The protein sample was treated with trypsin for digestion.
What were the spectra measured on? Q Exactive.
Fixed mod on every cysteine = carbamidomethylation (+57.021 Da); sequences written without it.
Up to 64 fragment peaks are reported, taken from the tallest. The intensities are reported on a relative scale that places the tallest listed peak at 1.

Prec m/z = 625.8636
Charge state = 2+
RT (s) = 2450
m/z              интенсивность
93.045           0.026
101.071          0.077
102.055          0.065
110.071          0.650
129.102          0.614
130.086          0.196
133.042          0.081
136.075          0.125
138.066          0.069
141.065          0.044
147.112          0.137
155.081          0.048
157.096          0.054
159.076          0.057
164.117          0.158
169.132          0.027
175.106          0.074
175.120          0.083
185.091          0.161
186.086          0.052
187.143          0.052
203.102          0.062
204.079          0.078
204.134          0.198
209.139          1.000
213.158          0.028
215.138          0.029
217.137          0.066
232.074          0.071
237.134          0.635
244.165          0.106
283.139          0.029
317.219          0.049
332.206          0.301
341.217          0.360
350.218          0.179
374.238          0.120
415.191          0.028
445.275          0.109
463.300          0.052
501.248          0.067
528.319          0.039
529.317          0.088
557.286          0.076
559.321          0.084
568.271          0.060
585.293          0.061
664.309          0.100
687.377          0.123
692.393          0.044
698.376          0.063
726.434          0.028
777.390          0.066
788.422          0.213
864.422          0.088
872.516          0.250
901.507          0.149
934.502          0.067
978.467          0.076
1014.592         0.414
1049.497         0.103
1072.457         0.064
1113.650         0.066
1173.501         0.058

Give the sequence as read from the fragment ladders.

For precursor m/z 625.8636 and charge 2+: neutral mass 1249.713 Da.

y series | from C-terminus | start H2O + H+ (19.018):
y1 147.112: +128.094 = K
y2 204.134: +57.022 = G
y3 317.219: +113.085 = L/I
y4 374.238: +57.019 = G
y5 445.275: +71.037 = A
y6 559.321: +114.046 = N
y? 687.377: +128.056 = tentatively Q, or A + G, order unknown
y? 788.422: +101.045 = T
y? 901.507: +113.085 = L/I
y? 1014.592: +113.085 = L/I
y? 1113.650: +99.058 = V
Delta mass, final y ion to intact peptide (MH+): 137.07 = H

Take a proton (1.007) as the start and read the b series from the N-terminus:
b2 237.134: +236.127 = tentatively H + V, order unknown
b3 350.218: +113.084 = L/I
b4 463.300: +113.082 = L/I
b? 934.502: +471.202 = residues left unassigned
Taking water and the last b ion from MH+ leaves 298.21 = residues left unassigned

From these steps alone: HVLLT{128.056}NAGLGK. Mass does not tell L from I, so L stands for either.

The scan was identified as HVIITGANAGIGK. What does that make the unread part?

GA weighs 128.059, for the gap of 128.056.
Peptide mass: 1249.714 Da (calculated).

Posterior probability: 99%
Peak annotations:
Imm-H: 110.07
y1-H2O: 129.10
y1-NH3: 130.09
TG-H2O internal: 141.07
y1: 147.11
TG internal: 159.08
AN internal: 186.09
IT-CO internal: 187.14
y2: 204.13
a2: 209.14
VI internal: 213.16
IT internal: 215.14
b2: 237.13
y3: 317.22
b3-H2O: 332.21
b3: 350.22
y4: 374.24
y5: 445.28
b4: 463.30
y6: 559.32
y8: 687.38
y9: 788.42
y10: 901.51
b10: 934.50
y11: 1014.59
y12: 1113.65